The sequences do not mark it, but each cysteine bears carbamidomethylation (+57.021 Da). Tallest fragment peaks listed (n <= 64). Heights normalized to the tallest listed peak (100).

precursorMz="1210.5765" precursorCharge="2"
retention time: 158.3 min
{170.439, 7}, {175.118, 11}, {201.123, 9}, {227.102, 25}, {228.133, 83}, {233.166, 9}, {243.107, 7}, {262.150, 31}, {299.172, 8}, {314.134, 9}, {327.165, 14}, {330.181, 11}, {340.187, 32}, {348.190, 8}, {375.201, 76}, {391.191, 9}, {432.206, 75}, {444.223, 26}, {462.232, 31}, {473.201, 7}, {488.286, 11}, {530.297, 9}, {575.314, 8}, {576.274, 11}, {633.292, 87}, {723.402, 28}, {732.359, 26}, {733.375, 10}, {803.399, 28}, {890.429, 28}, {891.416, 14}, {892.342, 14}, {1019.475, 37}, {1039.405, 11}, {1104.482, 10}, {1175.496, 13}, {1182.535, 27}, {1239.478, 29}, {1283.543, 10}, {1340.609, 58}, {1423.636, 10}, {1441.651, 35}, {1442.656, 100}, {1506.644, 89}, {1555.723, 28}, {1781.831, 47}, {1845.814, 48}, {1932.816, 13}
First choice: LNFLSPELPAVAEFSTNETM[Oxidation]GH (prob. 0.90)
Mods: oxidation on M20
Calculated mass: 2419.1366 Da
Explained intensity: 50%
Bond coverage: 8 of 21
Organism: Mus musculus
Observed mass: 2419.138 Da
Matched peaks: 892.34 (y8); 1039.41 (y9); 1239.48 (y11); 1506.64 (y14); 1845.81 (y17); 1932.82 (y18); 228.13 (b2); 375.20 (b3); 488.29 (b4); 575.31 (b5); 1175.50 (y11-64); 1442.66 (y14-64); 1555.72 (y15-64); 1781.83 (y17-64); 314.13 (int. SPE); 330.18 (int. FLS-18); 340.19 (int. PEL); 348.19 (int. FLS); 462.23 (int. NFLS)

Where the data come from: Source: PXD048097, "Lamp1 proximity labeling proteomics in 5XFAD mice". Source organism: Mus musculus. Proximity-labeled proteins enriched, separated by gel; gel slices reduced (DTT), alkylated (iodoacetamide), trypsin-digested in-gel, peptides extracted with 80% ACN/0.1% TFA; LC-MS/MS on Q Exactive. The sample was digested using trypsin. Instrument and fragmentation method: Q Exactive, HCD.